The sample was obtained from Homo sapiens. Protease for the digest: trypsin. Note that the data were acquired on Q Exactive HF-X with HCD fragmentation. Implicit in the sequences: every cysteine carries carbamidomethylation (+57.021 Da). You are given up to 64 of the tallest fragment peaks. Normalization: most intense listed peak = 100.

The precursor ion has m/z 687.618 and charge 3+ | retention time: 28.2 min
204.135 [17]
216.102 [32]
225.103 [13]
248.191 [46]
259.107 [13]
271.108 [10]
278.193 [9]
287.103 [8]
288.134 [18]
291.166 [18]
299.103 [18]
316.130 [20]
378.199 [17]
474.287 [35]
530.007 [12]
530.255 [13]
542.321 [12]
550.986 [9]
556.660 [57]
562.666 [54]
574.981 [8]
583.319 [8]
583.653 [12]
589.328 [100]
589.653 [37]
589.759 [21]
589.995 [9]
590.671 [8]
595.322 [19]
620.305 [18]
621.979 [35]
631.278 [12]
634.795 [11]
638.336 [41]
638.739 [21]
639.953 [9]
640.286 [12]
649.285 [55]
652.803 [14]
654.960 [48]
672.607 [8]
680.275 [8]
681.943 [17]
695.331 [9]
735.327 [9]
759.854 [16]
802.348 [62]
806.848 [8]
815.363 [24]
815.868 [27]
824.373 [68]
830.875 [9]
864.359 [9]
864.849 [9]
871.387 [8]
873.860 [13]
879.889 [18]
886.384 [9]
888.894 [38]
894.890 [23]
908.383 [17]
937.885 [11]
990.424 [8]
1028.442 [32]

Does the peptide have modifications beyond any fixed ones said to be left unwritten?
Yes - phosphorylation on S9.

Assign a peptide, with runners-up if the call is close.
WEEEKDRWS[Phospho]DNQSSGK (confidence 99%)

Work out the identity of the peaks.
* 204.135 = y2
* 291.166 = y3
* 378.199 = y4
* 620.305 = y6
* 735.327 = y7
* 680.275 = y11 2+
* 937.885 = y15 2+
* 316.130 = b2
* 990.424 = y9-H3PO4
* 631.278 = y11-H3PO4 2+
* 695.331 = y12-H3PO4 2+
* 759.854 = y13-H3PO4 2+
* 824.373 = y14-H3PO4 2+
* 864.359 = y14-H2O 2+
* 864.849 = y14-NH3 2+
* 888.894 = y15-H3PO4 2+
* 288.134 = a2
* 654.960 = precursor-H3PO4 3+
* 681.943 = precursor-NH3 3+

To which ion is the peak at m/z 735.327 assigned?
The peak at m/z 735.327 is assigned to y7, which represents the last 7 residues (DNQSSGK), charge 1+.

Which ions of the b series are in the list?
b2.

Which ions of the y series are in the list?
y2, y3, y4, y6, y7, y11 and y15.